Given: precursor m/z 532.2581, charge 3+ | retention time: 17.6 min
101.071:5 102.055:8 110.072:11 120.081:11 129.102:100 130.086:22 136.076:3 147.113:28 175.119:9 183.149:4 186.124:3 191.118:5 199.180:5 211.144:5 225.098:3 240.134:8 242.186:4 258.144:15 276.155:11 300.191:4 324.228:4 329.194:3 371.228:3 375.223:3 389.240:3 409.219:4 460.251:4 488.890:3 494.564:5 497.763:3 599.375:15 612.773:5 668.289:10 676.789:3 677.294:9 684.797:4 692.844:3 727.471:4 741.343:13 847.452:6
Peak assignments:
mz,ion
102.055,imm(E)
129.102,y1-H2O
130.086,y1-NH3
147.113,y1
242.186,b2
258.144,y2-H2O
276.155,y2
300.191,y5++
324.228,internal PLL
371.228,b3
389.240,y3
494.564,y11+++
599.375,y5
612.773,y9++
668.289,y10-H2O++
677.294,y10++
727.471,y6
741.343,y11++
Likeliest peptide: LKEC(cys)C(cam)DKPLLEK - 0.85
Calculated mass: 1593.7565 Da
Mass error: -2.5 ppm
Intensity explained: 71%
Bond coverage: 8 of 11
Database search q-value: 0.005
Protein: Albumin (ALB, P02769)
Species: Bos taurus

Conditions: Species in the dataset: Homo sapiens and Mycobacterium tuberculosis H37Rv. Recorded for this sample: material: exhaled breath condensate; extract: total protein, trypsin digest. Digestion: trypsin. Source instrument: Q Exactive HF-X.